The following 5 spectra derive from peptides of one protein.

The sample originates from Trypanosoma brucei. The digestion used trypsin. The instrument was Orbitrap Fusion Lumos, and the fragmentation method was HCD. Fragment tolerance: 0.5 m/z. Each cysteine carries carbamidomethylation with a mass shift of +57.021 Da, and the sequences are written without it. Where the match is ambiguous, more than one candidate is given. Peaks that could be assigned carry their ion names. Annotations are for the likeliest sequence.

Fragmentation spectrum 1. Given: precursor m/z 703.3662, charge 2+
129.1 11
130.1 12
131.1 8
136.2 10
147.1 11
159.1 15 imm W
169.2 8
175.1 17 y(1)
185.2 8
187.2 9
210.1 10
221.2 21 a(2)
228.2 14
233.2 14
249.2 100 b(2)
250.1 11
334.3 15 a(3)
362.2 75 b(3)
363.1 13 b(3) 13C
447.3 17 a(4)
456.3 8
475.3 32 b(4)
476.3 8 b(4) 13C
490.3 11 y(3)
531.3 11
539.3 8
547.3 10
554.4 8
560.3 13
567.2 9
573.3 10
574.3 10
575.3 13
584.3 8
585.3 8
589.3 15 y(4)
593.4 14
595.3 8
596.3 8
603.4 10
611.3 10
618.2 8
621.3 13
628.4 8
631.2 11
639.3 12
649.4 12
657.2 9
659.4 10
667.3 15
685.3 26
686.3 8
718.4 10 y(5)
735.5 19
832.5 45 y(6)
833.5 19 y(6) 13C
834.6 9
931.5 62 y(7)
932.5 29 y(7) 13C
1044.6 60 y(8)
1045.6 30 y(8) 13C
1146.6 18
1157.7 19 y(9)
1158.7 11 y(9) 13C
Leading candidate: [-17.0265]-QHIIVNEVWER
Certainty: 99%
Also possible: n/a

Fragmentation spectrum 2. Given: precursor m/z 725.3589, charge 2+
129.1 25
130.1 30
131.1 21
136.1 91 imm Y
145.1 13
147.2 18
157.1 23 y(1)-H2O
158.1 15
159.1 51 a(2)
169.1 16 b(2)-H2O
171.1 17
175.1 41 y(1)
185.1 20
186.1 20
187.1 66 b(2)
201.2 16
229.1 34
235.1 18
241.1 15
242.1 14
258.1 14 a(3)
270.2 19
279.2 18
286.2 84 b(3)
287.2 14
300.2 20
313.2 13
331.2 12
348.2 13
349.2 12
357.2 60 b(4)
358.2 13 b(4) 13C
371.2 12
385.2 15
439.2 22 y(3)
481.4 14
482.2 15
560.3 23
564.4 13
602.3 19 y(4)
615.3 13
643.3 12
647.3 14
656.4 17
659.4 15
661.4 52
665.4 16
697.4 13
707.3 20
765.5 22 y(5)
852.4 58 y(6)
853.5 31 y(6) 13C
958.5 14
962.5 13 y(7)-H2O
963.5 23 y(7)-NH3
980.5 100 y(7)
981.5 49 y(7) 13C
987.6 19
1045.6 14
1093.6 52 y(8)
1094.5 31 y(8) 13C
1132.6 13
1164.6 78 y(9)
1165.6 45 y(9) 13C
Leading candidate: DAVAIQSYYTYR
Certainty: 99%
Also possible: n/a

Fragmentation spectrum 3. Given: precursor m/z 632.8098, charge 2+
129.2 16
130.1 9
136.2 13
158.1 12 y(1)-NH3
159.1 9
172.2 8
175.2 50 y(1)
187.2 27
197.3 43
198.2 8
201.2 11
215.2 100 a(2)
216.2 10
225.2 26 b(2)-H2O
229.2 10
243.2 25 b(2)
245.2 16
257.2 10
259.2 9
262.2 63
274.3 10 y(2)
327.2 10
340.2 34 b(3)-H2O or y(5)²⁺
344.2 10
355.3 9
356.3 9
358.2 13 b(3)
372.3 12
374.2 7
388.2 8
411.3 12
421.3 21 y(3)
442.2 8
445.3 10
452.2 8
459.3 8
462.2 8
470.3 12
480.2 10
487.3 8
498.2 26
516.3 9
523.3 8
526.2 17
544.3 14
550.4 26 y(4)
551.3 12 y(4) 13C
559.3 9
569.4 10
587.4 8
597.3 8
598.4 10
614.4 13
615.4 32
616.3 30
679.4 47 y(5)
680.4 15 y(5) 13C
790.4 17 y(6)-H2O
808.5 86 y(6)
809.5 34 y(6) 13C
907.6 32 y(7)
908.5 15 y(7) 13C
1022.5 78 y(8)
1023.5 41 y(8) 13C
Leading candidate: EIDVEEEFVR
Certainty: 99%
Also possible: n/a

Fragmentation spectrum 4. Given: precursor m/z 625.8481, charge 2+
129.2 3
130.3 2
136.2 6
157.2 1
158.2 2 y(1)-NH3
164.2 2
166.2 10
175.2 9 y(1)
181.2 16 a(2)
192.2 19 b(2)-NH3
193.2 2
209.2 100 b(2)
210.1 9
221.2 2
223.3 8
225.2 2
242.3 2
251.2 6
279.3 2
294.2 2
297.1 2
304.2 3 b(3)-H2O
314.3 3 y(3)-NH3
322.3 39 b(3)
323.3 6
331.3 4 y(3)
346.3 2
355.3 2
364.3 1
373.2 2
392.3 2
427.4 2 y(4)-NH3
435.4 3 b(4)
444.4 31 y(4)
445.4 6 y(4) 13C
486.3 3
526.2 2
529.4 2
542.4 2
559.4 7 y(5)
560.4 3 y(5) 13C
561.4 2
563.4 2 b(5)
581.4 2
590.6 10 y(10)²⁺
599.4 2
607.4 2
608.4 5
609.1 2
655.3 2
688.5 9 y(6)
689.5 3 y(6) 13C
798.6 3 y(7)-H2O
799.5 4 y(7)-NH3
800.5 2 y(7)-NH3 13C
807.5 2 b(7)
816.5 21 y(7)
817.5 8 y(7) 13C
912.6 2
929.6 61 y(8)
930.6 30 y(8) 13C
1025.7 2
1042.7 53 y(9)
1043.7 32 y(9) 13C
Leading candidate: AHILQEDIGVR
Certainty: 99%
Also possible: n/a

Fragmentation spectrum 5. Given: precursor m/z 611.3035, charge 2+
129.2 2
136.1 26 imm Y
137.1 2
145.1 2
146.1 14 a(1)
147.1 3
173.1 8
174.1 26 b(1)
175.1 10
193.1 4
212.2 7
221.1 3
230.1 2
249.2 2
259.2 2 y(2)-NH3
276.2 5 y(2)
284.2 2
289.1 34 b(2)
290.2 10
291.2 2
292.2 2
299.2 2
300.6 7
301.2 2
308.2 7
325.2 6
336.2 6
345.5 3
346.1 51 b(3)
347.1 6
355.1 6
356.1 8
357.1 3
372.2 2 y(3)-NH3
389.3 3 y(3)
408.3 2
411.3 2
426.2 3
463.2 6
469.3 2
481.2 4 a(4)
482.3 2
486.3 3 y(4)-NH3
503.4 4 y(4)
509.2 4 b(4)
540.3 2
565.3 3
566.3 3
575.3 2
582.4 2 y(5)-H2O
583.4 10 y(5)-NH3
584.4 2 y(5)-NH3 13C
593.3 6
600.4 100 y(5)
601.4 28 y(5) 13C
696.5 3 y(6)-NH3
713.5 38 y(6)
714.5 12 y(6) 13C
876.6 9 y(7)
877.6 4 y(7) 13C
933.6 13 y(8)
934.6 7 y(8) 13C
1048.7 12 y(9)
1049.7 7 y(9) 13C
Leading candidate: [+42.0106]-MDGYLPNLTR
Certainty: 99%
Also possible: n/a

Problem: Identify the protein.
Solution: Paraflagellar rod protein (Tb03.5L5.480, Q580U4).